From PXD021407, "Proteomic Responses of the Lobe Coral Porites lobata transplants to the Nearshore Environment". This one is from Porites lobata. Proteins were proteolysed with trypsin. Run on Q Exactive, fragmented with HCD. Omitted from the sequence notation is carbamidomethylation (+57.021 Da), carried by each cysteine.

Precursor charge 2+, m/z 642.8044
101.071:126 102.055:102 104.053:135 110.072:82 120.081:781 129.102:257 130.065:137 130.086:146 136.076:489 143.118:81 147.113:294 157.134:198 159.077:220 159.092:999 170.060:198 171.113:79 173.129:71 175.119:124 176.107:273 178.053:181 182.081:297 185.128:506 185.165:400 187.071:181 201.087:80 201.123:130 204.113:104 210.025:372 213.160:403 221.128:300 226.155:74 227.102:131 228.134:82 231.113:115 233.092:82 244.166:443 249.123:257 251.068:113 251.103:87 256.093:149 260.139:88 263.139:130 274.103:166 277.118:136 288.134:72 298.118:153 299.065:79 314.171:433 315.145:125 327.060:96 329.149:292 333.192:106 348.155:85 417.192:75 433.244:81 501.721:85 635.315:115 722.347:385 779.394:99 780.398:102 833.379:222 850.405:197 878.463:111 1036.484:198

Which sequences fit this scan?
* FTWQSSSGAWK [99%]

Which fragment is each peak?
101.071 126 immonium Q
102.055 102 ?
104.053 135 ?
110.072 82 ?
120.081 781 immonium F
129.102 257 y1-H2O
130.065 137 ?
130.086 146 y1-NH3
136.076 489 ?
143.118 81 ?
147.113 294 y1
157.134 198 ?
159.077 220 ?
159.092 999 immonium W
170.060 198 ?
171.113 79 ?
173.129 71 ?
175.119 124 ?
176.107 273 ?
178.053 181 ?
182.081 297 ?
185.128 506 ?
185.165 400 ?
187.071 181 ?
201.087 80 ?
201.123 130 ?
204.113 104 ?
210.025 372 ?
213.160 403 ?
221.128 300 a2
226.155 74 ?
227.102 131 ?
228.134 82 ?
231.113 115 b2-H2O
233.092 82 ?
244.166 443 ?
249.123 257 b2
251.068 113 ?
251.103 87 ?
256.093 149 ?
260.139 88 ?
263.139 130 ?
274.103 166 ?
277.118 136 ?
288.134 72 ?
298.118 153 ?
299.065 79 ?
314.171 433 ?
315.145 125 internal GAW
327.060 96 ?
329.149 292 ?
333.192 106 y2
348.155 85 ?
417.192 75 b3-H2O
433.244 81 ?
501.721 85 ?
635.315 115 y6
722.347 385 y7
779.394 99 ?
780.398 102 ?
833.379 222 y8-NH3
850.405 197 y8
878.463 111 ?
1036.484 198 y9

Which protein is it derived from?
Sushi, von Willebrand factor type A, EGF and pentraxin domain-containing protein 1-like (PLOB_00021381, A0ABN8NLK2), residues 1403 to 1413.

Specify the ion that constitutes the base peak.
The ion observed at m/z 159.092 is immonium W. It represents the immonium ion of tryptophan.

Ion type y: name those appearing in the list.
y1, y2, y6, y7, y8 and y9.

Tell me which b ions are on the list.
b2.